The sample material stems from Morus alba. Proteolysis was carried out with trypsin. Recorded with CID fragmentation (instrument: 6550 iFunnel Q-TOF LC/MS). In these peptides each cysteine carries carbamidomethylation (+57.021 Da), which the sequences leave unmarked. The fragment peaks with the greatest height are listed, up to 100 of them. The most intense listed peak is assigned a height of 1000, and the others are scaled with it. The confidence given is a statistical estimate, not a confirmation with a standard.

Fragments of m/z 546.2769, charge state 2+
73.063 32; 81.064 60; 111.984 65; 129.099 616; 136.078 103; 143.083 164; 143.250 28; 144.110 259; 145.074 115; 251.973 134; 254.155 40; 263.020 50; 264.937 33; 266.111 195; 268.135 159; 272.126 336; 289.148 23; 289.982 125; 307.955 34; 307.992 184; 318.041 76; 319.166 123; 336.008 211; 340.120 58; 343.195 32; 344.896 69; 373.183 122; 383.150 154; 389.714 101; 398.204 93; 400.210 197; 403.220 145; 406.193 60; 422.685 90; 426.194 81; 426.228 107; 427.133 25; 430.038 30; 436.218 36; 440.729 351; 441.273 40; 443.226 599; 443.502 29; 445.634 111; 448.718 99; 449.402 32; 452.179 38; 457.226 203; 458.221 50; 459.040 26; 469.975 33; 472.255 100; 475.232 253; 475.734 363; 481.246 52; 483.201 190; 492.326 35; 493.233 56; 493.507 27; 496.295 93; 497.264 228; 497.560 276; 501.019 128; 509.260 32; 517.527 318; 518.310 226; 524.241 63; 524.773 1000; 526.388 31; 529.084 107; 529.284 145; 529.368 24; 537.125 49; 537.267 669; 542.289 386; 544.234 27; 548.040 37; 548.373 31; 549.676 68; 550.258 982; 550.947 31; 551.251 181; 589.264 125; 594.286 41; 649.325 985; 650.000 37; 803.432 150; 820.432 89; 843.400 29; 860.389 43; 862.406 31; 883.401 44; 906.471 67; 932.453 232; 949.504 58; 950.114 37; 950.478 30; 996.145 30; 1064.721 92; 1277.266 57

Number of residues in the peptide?
Peptide length = 11 residues.

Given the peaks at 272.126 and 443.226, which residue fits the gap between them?
The interval measures 171.100 and matches lysine (K) with carbamylation, residue mass 171.101.

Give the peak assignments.
y7 649.325, y6 550.258, precursor-H2O++ 537.267, b4 443.226, b5 542.289, b3 272.126, y9++ 475.232, y9-NH3 932.453, b2 143.083, y3 319.166, y8 820.432, b4-NH3 426.194, y5 493.233, b9-NH3 843.400

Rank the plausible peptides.
- AAEK[Carbamyl]VGSSSGR, probable